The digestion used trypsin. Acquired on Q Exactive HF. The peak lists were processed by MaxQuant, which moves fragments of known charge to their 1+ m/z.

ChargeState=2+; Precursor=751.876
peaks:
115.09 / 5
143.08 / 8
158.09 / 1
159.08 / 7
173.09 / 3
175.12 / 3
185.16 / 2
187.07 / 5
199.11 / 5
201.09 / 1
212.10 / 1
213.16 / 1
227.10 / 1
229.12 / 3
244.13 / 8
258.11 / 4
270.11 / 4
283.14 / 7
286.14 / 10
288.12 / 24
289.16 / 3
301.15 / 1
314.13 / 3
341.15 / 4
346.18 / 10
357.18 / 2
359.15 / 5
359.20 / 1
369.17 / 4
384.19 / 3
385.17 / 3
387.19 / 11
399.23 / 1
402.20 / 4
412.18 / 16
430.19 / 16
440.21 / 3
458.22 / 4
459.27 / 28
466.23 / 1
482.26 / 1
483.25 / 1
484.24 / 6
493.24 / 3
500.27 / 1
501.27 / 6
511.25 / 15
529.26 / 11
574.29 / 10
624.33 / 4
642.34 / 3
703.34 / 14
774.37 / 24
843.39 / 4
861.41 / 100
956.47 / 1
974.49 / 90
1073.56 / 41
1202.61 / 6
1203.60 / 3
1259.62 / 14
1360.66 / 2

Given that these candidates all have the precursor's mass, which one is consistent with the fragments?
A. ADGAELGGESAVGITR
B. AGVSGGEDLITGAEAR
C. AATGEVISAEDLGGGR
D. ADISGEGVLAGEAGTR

The peptide is AATGEVISAEDLGGGR (C). Matches (b and y ions) = 2 for A, 1 for B, 19 for C and 4 for D.

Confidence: 99%
Identified fragments: {"a2": 115.09, "b2": 143.08, "y1-NH3": 158.09, "internal-TG": 159.08, "internal-AT": 173.09, "y1": 175.12, "internal-VI-CO": 185.16, "internal-GE": 187.07, "internal-AE": 201.09, "internal-VI": 213.16, "internal-EV": 229.12, "b3": 244.13, "internal-TGE-H2O": 270.11, "b4-H2O": 283.14, "internal-GEV": 286.14, "internal-TGE": 288.12, "y3": 289.16, "b4": 301.15, "y4": 346.18, "internal-TGEV": 387.19, "internal-GEVI": 399.23, "a5": 402.20, "b5-H2O": 412.18, "b5": 430.19, "y5": 459.27, "a6": 501.27, "b6-H2O": 511.25, "b6": 529.26, "y6": 574.29, "b7-H2O": 624.33, "b7": 642.34, "y7": 703.34, "y8": 774.37, "y9-H2O": 843.39, "y9": 861.41, "y10-H2O": 956.47, "y10": 974.49, "y11": 1073.56, "y12": 1202.61, "y13": 1259.62, "y14": 1360.66}